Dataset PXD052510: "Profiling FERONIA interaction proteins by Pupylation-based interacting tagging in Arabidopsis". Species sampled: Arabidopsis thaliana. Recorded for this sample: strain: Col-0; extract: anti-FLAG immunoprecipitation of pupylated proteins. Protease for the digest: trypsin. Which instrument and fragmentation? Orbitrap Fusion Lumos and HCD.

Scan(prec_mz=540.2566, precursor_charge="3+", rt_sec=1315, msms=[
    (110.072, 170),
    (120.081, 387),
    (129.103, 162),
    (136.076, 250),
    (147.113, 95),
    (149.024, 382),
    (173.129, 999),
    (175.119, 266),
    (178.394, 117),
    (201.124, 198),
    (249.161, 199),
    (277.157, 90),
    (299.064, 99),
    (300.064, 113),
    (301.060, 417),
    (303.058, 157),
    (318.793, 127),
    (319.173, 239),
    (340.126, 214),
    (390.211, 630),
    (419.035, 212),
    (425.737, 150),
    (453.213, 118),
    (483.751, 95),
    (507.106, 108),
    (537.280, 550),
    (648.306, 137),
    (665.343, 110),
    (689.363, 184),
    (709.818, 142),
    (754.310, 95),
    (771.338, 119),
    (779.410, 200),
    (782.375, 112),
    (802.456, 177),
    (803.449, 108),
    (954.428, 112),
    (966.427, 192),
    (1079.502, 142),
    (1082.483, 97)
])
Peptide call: SLDSHIED(+57.02)QFASGR [moderate]; or SLDSHIE(+57.02)DQFASGR [very low]
These differ only in where the modification sits.
Fragment annotation for the leading candidate:
immonium H 110.07
immonium F 120.08
a2 173.13
y1 175.12
b2 201.12
y3 319.17
internal DSH 340.13
y4 390.21
internal LDSH 453.21
y5 537.28
y6-NH3 648.31
y6 665.34
y12^2 709.82
b7 782.38
b8 954.43
y8 966.43
y9 1079.50
b9 1082.48